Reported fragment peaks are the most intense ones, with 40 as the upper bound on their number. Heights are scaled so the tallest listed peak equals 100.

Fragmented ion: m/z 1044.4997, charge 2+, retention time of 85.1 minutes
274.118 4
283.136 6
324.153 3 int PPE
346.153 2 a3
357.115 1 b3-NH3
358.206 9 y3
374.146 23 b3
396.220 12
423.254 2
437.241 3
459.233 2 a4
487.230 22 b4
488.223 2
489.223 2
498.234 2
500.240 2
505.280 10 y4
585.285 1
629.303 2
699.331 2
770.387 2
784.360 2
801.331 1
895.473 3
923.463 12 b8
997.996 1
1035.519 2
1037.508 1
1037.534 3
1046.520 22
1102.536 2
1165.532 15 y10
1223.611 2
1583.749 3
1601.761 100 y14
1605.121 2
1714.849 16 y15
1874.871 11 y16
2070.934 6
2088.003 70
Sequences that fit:
* NVC[+57.0215]LPPEIPDGM[+15.9949]MLFPNK (confidence 45%)
* NVC[+57.0215]LPPEIPDGMM[+15.9949]LFPNK (confidence 45%)
The peaks do not settle the modification site.
Neutral mass: 2086.985 Da

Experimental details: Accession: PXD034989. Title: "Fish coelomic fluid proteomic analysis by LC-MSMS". The proteins were cleaved with trypsin. Data acquired on timsTOF Pro.